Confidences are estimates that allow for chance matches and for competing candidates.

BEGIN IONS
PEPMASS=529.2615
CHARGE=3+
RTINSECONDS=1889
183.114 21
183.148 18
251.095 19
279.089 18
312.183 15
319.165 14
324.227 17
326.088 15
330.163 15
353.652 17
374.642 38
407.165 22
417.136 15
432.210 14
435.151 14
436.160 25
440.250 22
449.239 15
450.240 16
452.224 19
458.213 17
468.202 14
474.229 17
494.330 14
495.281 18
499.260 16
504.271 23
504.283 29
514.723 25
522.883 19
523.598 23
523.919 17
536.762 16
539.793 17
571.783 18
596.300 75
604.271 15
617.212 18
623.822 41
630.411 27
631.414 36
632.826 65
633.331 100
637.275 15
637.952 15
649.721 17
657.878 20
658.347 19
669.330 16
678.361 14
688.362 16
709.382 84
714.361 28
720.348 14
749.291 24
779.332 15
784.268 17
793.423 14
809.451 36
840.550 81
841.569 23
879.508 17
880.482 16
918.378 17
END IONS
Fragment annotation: 312.183 is y2+, 432.210 is y3-NH3+, 440.250 is y7++, 449.239 is y3+, 504.283 is y8++, 523.598 is prec-NH3+++, 539.793 is y9++, 596.300 is y4+, 623.822 is y11-H2O++, 632.826 is y11++, 633.331 is y11++ M+1, 709.382 is y5+, 714.361 is y12++, 879.508 is y7+
Matches:
#1 ASYGEAQAVLFHHR (99%)
Molecular formula: C71H104N22O20
Theoretical neutral mass: 1584.7797 Da
Error: -10.7 ppm
Share of listed intensity explained: 35%
Protein: Alpha-(1,3)-fucosyltransferase 4 (FUT4, P22083)
Precursor neutral mass: 1584.763 Da
Stretches of unproven order: A1-S2, G4-E5, A8-V9, H13-R14

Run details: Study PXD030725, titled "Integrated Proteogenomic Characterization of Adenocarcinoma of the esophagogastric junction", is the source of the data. Sample from Homo sapiens. Sample conditions: material: esophagogastric junction tissue. Peptides were generated by digestion with trypsin. The experiment used autoflex as its mass spectrometer.